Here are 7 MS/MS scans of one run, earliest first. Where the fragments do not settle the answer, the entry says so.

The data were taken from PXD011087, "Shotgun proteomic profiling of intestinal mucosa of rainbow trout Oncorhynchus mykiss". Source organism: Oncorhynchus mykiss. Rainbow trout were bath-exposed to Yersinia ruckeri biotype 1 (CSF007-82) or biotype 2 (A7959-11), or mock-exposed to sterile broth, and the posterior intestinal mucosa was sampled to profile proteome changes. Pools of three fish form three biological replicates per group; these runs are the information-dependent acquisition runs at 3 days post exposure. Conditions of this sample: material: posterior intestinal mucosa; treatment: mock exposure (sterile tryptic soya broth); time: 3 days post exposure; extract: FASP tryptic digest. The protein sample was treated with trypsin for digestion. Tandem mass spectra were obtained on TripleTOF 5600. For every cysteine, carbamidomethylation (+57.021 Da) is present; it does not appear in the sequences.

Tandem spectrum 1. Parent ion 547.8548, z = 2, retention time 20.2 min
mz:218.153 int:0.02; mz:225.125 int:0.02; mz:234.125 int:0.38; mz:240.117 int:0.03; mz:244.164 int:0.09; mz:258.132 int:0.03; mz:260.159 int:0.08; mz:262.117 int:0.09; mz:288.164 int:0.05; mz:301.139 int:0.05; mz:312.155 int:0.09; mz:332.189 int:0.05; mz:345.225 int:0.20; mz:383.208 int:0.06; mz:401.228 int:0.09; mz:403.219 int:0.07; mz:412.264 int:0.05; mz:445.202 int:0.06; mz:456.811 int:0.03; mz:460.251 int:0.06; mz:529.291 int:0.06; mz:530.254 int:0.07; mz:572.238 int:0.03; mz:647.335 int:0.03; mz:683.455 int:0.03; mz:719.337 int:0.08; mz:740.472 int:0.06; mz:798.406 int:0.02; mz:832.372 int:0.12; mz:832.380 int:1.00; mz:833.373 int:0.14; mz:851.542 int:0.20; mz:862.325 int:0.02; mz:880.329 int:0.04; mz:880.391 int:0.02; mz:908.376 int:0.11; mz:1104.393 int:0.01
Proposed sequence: AALRPLTKPK
Est. probability: 60%
Measured neutral mass: 1093.695 Da
Peaks accounted for: 244.164 y2, 412.264 b4, 683.455 y6, 851.542 b8

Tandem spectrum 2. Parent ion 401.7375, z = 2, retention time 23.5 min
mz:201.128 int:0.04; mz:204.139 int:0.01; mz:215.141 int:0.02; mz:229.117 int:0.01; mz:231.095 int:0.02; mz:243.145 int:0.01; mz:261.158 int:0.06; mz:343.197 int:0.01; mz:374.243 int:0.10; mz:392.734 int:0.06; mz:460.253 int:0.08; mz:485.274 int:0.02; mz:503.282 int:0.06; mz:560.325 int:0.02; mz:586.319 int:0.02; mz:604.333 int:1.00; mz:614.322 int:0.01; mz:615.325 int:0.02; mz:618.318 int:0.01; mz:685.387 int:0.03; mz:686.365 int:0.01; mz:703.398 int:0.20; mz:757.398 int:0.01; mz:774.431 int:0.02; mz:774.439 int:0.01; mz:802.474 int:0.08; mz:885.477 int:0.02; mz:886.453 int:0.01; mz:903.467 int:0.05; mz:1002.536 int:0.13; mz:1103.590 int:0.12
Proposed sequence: VVTELGGK
Est. probability: 99%
Mods: none
Chemical formula: C35H63N9O12
Error: +1.0 ppm
Measured neutral mass: 801.460 Da
Peaks accounted for: 243.145 y3-H2O, 261.158 y3, 343.197 y7-H2O^2, 374.243 y4, 392.734 prec-H2O^2, 485.274 y5-H2O, 503.282 y5, 586.319 y6-H2O, 604.333 y6, 685.387 y7-H2O, 686.365 y7-NH3, 703.398 y7, 802.474 prec

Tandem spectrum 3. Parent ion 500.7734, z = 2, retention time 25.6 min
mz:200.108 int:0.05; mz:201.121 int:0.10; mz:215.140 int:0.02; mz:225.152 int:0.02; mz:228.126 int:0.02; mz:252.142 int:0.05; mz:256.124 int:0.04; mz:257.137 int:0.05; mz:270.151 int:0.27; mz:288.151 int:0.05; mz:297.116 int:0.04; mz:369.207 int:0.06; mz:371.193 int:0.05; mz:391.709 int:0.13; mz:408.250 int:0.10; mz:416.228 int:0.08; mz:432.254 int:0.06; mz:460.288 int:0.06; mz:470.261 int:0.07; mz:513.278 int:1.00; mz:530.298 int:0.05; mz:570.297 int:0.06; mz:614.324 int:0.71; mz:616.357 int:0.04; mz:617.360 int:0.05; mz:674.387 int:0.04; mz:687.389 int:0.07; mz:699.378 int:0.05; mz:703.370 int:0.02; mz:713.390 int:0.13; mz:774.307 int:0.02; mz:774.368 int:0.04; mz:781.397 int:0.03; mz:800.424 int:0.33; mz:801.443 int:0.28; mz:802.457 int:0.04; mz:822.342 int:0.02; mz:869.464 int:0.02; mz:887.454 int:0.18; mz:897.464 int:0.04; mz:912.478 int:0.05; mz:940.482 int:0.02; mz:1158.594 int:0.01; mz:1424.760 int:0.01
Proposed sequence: LSSVTPPSGR
Est. probability: 99%
Mods: none
Chemical formula: C42H73N13O15
Error: -2.7 ppm
Measured neutral mass: 999.532 Da
Peaks accounted for: 201.121 b2, 288.151 b3, 369.207 b4-H2O, 391.709 y8-H2O^2, 416.228 y4, 470.261 b5-H2O, 513.278 y5, 614.324 y6, 713.390 y7, 800.424 y8, 887.454 y9

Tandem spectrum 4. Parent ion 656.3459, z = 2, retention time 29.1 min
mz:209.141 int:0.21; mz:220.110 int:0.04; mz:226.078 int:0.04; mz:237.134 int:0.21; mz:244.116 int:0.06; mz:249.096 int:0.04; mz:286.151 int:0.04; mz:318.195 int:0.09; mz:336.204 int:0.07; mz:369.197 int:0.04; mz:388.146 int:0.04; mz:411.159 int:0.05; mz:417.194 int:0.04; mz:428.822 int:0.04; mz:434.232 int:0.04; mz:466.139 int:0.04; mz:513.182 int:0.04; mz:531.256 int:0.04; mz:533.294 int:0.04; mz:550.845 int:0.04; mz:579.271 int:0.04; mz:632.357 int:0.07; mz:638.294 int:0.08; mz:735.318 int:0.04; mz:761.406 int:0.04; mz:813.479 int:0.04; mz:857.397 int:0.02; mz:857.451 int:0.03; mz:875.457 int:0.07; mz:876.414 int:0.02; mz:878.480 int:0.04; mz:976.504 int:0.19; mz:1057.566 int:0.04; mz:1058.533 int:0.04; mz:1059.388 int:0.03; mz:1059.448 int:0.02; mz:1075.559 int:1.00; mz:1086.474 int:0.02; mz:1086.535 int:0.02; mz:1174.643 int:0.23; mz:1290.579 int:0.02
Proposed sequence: HVVTNEVVMQR
Est. probability: 99%
Mods: none
Chemical formula: C55H94N18O17S
Error: +0.6 ppm
Measured neutral mass: 1310.677 Da
Peaks accounted for: 209.141 a2, 237.134 b2, 286.151 y2-NH3, 318.195 b3-H2O, 336.204 b3, 417.194 y3-NH3, 533.294 y4, 632.357 y5, 761.406 y6, 857.451 y7-H2O, 875.457 y7, 878.480 b8, 976.504 y8, 1057.566 y9-H2O, 1058.533 y9-NH3, 1075.559 y9, 1174.643 y10

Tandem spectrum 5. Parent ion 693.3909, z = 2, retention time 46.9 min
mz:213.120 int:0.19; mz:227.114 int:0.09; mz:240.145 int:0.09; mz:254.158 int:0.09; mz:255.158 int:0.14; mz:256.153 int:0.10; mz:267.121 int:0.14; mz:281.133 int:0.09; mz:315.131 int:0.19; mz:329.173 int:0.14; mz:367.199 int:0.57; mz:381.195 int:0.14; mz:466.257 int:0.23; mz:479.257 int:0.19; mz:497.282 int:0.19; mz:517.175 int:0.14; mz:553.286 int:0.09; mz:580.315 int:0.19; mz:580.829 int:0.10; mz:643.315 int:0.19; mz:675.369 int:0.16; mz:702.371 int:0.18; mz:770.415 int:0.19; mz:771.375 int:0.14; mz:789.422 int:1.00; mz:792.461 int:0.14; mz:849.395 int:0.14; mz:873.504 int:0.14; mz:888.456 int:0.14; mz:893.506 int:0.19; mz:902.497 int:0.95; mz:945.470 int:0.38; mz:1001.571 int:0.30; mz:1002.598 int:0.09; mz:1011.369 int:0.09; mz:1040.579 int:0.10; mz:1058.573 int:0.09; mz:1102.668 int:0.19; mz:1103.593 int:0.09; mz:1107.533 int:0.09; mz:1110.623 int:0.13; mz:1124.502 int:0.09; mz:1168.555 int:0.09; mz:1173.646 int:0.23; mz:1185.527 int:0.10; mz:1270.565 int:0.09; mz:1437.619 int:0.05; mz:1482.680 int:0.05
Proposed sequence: [Acetyl]-AVATVISGNRVEK
Est. probability: 90%
Mods: acetylation on the N-terminus
Chemical formula: C59H104N18O20
Error: -0.1 ppm
Measured neutral mass: 1384.767 Da
Peaks accounted for: 213.120 b2, 367.199 b4-H2O, 466.257 b5-H2O, 497.282 b10-H2O^2, 702.371 y6, 789.422 y7, 902.497 y8, 1001.571 y9, 1110.623 b11, 1173.646 y11

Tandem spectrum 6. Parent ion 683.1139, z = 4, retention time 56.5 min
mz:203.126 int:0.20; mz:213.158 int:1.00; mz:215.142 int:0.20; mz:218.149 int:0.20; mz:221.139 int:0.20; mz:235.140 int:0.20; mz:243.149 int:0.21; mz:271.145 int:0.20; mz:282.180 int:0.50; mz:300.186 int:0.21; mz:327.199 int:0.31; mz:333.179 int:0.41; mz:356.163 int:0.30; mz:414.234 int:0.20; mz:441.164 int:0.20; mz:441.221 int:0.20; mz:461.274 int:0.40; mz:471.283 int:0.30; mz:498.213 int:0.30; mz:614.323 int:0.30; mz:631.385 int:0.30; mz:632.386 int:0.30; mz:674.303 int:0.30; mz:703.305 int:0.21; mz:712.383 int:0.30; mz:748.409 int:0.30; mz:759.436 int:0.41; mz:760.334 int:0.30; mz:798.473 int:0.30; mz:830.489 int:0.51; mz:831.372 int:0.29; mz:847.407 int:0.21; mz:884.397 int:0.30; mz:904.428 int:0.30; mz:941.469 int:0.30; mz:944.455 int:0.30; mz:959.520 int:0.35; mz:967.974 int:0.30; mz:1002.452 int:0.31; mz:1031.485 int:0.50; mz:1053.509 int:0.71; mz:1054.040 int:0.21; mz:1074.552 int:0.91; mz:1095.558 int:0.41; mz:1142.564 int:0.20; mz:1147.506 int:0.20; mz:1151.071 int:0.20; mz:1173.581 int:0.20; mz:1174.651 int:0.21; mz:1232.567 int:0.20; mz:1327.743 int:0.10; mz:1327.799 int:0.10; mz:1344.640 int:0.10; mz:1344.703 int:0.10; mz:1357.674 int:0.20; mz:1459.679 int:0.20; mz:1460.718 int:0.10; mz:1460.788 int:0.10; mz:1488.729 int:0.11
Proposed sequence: VLVSLLTAGRDESNTVDEAQAVKDAK
Est. probability: 90%
Mods: none
Chemical formula: C115H197N33O43
Error: +0.8 ppm
Measured neutral mass: 2728.426 Da
Peaks accounted for: 213.158 b2, 218.149 y2, 333.179 y3, 414.234 int. AVKD, 461.274 y4, 631.385 y6, 759.436 y7, 830.489 y8, 941.469 b18-H2O^2, 959.520 y9, 1074.552 y10

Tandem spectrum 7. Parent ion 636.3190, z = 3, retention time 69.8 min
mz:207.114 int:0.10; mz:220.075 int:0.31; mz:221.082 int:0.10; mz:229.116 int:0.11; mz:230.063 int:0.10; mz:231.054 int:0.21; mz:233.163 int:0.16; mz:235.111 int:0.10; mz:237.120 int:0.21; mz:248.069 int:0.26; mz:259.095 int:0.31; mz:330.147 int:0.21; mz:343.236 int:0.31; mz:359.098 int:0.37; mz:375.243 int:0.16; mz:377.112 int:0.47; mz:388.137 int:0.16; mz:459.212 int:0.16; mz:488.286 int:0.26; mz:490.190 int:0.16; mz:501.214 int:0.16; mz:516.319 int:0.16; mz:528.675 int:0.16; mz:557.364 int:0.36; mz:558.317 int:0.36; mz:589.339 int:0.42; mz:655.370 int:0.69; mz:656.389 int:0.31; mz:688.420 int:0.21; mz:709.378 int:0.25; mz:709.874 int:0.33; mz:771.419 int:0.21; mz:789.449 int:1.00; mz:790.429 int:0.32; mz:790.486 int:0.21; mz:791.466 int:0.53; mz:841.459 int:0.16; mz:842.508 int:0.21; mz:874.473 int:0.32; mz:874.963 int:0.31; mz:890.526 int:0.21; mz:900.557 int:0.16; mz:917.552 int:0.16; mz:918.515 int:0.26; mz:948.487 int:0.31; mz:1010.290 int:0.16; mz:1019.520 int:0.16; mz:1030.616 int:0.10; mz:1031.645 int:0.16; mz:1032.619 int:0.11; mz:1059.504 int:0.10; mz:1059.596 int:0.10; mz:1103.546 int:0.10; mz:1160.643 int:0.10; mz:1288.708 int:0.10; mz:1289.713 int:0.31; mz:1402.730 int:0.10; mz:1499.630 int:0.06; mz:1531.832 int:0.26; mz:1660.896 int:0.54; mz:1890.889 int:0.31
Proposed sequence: CSELEEELKTVTNNLK
Est. probability: 99%
Mods: only the fixed ones
Chemical formula: C79H135N21O31S
Error: -0.1 ppm
Measured neutral mass: 1905.935 Da
Peaks accounted for: 220.075 a2, 230.063 b2-H2O, 248.069 b2, 343.236 int. LKT, 359.098 b3-H2O, 377.112 b3, 388.137 int. EEE, 488.286 y4, 490.190 b4, 589.339 y5, 709.378 y12^2, 709.874 y12^2+i, 789.449 y7, 917.552 y8, 1030.616 y9, 1288.708 y11